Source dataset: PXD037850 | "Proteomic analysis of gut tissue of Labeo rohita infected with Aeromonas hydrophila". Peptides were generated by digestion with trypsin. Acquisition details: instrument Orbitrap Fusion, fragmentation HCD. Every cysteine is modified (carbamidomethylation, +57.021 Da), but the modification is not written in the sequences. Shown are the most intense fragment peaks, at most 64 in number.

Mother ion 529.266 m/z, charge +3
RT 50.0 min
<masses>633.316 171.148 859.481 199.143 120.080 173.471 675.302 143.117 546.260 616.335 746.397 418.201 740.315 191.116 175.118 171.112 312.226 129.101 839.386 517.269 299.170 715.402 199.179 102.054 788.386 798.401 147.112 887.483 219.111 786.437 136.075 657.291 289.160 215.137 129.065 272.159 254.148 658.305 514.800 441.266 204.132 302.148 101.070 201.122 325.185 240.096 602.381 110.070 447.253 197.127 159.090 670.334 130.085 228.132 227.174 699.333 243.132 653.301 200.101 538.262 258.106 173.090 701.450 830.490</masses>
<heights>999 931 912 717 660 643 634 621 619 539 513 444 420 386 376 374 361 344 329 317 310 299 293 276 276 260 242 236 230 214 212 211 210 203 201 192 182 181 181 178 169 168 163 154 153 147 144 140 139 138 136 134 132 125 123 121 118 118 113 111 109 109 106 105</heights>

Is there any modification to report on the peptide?
None.

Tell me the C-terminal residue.
Arginine, symbol R.

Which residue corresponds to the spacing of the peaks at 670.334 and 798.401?
The step is 128.067; glutamine (Q) has residue mass 128.059 and matches it.

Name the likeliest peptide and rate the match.
VAQLEEQLEQENR
P(correct): 99%
Could also be: nothing close

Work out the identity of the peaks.
175.118 (y1); 289.160 (y2); 418.201 (y3); 546.260 (y4); 675.302 (y5); 788.386 (y6); 171.112 (b2); 299.170 (b3); 670.334 (b6); 798.401 (b7); 657.291 (y5-18); 699.333 (y11-18^2+); 143.117 (a2); 101.070 (immonium Q); 102.054 (immonium E)